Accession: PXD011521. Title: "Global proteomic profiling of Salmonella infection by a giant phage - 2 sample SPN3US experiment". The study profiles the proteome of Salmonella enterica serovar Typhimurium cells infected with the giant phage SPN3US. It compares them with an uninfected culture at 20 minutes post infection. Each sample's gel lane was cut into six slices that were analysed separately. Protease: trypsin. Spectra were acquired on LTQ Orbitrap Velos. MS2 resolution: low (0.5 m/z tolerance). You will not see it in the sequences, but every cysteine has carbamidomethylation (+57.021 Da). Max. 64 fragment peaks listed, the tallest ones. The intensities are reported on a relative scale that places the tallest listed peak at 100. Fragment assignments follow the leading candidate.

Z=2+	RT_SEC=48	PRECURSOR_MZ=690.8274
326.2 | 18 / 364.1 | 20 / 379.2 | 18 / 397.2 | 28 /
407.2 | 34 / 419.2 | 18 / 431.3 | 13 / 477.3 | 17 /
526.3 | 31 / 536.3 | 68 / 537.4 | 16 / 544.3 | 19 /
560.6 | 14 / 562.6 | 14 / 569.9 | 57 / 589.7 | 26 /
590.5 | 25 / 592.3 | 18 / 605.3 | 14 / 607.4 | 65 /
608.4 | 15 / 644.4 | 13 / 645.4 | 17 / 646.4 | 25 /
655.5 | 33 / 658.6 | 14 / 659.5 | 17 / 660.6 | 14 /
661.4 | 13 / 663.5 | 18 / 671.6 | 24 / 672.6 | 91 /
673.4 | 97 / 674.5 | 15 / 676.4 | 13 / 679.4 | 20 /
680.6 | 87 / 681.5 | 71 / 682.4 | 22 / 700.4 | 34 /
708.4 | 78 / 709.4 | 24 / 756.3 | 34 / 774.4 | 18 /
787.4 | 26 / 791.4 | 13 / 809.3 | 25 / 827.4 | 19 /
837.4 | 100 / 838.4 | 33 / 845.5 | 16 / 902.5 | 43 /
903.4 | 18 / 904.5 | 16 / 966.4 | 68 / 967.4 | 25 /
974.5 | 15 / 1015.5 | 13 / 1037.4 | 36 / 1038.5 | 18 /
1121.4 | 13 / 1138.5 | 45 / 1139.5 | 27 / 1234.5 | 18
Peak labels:
| m/z | ion |
|---|---|
| 407.2 | y3 |
| 536.3 | y4 |
| 607.4 | y5 |
| 708.4 | y6 |
| 837.4 | y7 |
| 419.2 | y7^2 |
| 966.4 | y8 |
| 1037.4 | y9 |
| 1138.5 | y10 |
| 569.9 | y10^2 |
| 544.3 | b5 |
| 673.4 | b6 |
| 774.4 | b7 |
| 845.5 | b8 |
| 974.5 | b9 |
| 1121.4 | b10 |
| 1234.5 | b11 |
| 326.2 | b3-H2O |
| 397.2 | b4-H2O |
| 526.3 | b5-H2O |
| 756.3 | b7-H2O |
| 827.4 | b8-H2O |
| 537.4 | y4 M+1 |
| 608.4 | y5 M+1 |
| 674.5 | b6 M+1 |
| 709.4 | y6 M+1 |
| 838.4 | y7 M+1 |
| 967.4 | y8 M+1 |
| 1038.5 | y9 M+1 |
| 1139.5 | y10 M+1 |
Putative IDs:
1. EITAEETAEM[Oxidation]LK	0.99
PTMs: oxidation on M10
Intensity explained: 55%
Backbone bonds with an ion: 10 of 11
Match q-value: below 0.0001
Observed mass: 1379.640 Da
Order not fixed by the main ion series: E1-I2